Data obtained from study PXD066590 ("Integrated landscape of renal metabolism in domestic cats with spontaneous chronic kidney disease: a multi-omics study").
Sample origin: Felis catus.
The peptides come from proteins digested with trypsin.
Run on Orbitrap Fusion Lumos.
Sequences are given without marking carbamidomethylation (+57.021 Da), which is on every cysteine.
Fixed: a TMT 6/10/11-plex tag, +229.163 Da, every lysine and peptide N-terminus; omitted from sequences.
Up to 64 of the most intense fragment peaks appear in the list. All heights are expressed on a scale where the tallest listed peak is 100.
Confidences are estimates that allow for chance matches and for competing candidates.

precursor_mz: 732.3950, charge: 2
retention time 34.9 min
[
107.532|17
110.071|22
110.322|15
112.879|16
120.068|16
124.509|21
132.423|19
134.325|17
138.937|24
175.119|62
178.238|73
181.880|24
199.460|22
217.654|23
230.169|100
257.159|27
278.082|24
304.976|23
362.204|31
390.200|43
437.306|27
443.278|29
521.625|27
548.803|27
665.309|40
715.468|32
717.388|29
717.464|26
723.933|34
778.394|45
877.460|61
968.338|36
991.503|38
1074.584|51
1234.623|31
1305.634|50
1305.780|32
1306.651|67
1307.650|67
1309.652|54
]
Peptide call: CSTSIVNQAVR
ID confidence: confident
Competing matches: none found
Elemental formula: C57[13C]4H107N18[15N]O20S
Intensity explained: 35%
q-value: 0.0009
Residues whose order the peaks leave open: S2-S4, Q8-V10
Identified fragments: tag ion (230.169); y1 (175.119); b6 (877.460); y10 (1074.584); b5 (778.394); b1 (390.200); b4 (665.309); b7 (991.503); a1 (362.204); y2-NH3 (257.159)